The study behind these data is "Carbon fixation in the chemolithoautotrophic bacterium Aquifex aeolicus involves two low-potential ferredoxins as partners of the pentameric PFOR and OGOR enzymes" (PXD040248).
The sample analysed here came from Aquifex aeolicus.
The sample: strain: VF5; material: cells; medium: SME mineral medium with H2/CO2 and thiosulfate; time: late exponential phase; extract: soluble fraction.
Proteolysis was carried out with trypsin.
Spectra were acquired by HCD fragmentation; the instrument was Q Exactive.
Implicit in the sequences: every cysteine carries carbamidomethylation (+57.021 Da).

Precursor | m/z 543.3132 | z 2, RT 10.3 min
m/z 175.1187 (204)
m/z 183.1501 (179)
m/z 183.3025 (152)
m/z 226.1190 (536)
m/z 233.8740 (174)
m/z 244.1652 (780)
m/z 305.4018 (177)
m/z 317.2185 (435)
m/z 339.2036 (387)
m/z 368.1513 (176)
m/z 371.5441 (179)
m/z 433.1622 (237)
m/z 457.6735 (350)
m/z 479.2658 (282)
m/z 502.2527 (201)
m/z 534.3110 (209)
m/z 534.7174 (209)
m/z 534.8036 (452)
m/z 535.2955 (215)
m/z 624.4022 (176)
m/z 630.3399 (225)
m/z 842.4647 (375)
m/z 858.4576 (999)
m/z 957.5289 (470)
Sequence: KVEVKEEPK - 99%
PTMs: none; Calculated monoisotopic mass: 1084.6128 Da; Precursor error: -0.9 ppm; Explained intensity: 56%; Backbone bonds with an ion: 5 of 8; Protein match: DNA polymerase III subunit gamma/tau (dnaX, O67707); Species: Aquifex aeolicus; Neutral mass: 1084.612 Da
Fragment ions:
858.4576,y7
244.1652,y2
957.5289,y8
534.8036,parent-NH3++
339.2036,b3-H2O
842.4647,b7
479.2658,y8++
630.3399,y5
534.3110,parent-H2O++
502.2527,y4